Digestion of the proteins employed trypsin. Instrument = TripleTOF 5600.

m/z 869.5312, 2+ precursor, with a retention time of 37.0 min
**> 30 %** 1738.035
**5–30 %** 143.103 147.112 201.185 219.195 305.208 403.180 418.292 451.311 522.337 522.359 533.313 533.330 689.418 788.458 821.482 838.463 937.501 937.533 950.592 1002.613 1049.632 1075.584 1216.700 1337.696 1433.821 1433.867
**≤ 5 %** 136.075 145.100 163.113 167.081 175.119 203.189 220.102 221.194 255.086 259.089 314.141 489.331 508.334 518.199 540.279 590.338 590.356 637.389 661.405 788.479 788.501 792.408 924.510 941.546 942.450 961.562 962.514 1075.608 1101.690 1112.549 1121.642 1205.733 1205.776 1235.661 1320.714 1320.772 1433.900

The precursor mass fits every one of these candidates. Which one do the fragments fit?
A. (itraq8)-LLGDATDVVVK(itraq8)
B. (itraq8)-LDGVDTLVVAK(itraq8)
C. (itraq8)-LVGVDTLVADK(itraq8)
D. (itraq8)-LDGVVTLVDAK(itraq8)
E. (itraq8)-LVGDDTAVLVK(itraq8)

Candidate D: (itraq8)-LDGVVTLVDAK(itraq8). Count the b and y ions that match: 3 for A, 10 for B, 9 for C, 15 for D and 6 for E.

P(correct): 99%
Fragment annotation: y2 = 522.359 | y1 = 451.311 | b1 = 418.292 | b2 = 533.330 | b7 = 1002.613 | b4 = 689.418 | y7 = 1049.632 | b9 = 1216.700 | y6 = 950.592 | y9 = 1205.733 | y3 = 637.389 | b3 = 590.338 | y10 = 1320.772 | b5 = 788.479 | b8 = 1101.690